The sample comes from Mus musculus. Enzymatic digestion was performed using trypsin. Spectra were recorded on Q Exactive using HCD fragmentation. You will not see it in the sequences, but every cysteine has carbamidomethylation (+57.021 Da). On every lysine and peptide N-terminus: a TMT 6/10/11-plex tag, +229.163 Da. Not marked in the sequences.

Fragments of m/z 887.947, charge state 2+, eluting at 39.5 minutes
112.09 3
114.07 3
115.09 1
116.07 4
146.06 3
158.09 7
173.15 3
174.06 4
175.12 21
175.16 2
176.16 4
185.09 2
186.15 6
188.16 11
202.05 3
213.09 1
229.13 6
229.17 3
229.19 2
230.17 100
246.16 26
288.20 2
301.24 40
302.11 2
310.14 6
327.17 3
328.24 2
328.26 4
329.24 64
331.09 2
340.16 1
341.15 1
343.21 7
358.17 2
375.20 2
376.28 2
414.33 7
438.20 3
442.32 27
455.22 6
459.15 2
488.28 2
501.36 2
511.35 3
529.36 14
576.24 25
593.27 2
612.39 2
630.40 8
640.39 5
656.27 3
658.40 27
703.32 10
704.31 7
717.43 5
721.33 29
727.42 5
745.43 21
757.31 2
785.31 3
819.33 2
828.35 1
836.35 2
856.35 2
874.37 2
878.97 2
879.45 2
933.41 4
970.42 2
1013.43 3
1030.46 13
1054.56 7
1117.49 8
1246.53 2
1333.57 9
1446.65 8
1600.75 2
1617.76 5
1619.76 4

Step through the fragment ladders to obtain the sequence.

A precursor at m/z 887.947 with charge 2+ means a neutral mass of 1773.879 Da.

Starting from water plus a proton (19.018), the y series reads from the C-terminus:
y1 175.12: +156.10 = R
y2 246.16: +71.04 = A
y3 375.20: +129.04 = E
y 593.27: +218.07 = maybe A + M(+15.99), or M + S; order not shown
y 721.33: +128.06 = Q
y 836.35: +115.02 = D
y 933.41: +97.06 = P
y 1030.46: +97.05 = P
y 1117.49: +87.03 = S
y 1246.53: +129.04 = E
y 1333.57: +87.04 = S
y 1446.65: +113.08 = L/I
How far from the last y ion to MH+? 328.24 = V with the terminal +229.16

b series, reading in from the N-terminus, initial value a proton (1.007):
b1 329.24: +328.23 = V with the terminal +229.16
b2 442.32: +113.08 = L/I
b3 529.36: +87.04 = S
b4 658.40: +129.04 = E
b5 745.43: +87.03 = S
b 1054.56: +309.13 = a gap, left open

The steps fix VLSESPPDQ<gap 218.07>EAR, where a mass stands for residues that they leave open. Each L may be isoleucine.

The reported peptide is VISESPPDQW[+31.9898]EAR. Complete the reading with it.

218.07 = W[+31.9898] (calculated 218.069)
Total: 1773.874 Da calculated, 1773.879 Da from the precursor.

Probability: 0.90
Interpreted peaks:
230.17,cleaved tag
329.24,b1+
301.24,a1+
721.33,y5+
442.32,b2+
658.40,b4+
246.16,y2+
576.24,y4-NH3+
745.43,b5+
175.12,y1+
529.36,b3+
1030.46,y8+
703.32,y5-H2O+
1333.57,y11+
630.40,a4+
1117.49,y9+
1446.65,y12+
1054.56,b8+
704.31,y5-NH3+
158.09,y1-NH3+
414.33,a2+
310.14,PPD internal
229.13,y2-NH3+
640.39,b4-H2O+
727.42,b5-H2O+
717.43,a5+
933.41,y7+
785.31,PPDQW[+31.9898]E internal
656.27,PPDQW[+31.9898] internal
511.35,b3-H2O+
1013.43,y8-NH3+
112.09,imm R-NH3
438.20,PPDQ internal
501.36,a3+
375.20,y3+
593.27,y4+
1246.53,y10+
836.35,y6+
358.17,y3-NH3+
819.33,y6-NH3+
185.09,SP internal
341.15,PDQ internal
213.09,PD internal